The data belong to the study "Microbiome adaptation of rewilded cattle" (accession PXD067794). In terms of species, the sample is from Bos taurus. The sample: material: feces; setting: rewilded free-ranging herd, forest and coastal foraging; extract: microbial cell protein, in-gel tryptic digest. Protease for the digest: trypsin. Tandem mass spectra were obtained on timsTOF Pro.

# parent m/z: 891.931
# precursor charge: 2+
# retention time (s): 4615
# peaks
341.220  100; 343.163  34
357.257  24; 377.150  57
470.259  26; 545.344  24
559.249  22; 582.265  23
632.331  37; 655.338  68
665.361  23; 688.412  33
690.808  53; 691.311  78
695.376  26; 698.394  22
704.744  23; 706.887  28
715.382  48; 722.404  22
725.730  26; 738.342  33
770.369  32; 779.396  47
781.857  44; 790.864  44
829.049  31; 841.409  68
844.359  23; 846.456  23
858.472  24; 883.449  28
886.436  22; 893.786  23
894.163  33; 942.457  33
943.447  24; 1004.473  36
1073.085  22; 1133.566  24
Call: NLLEGQDAYFNDLSLA
Probability: 90%
PTMs: none; Molecular formula: C79H119N19O28; Calculated mass: 1781.8472 Da; Matched intensity: 38%; Backbone bonds with an ion: 7 of 15; Protein's organism: Bos taurus; Residues the ladder does not order: N1-L3, G5-Q6, N11-A16
Identified fragments:
  341.220 b3
  655.338 b6
  841.409 b8
  377.150 internal-FND
  779.396 y7
  632.331 y6
  1004.473 b9
  343.163 internal-NDL
  942.457 y8
  770.369 b7
  470.259 b4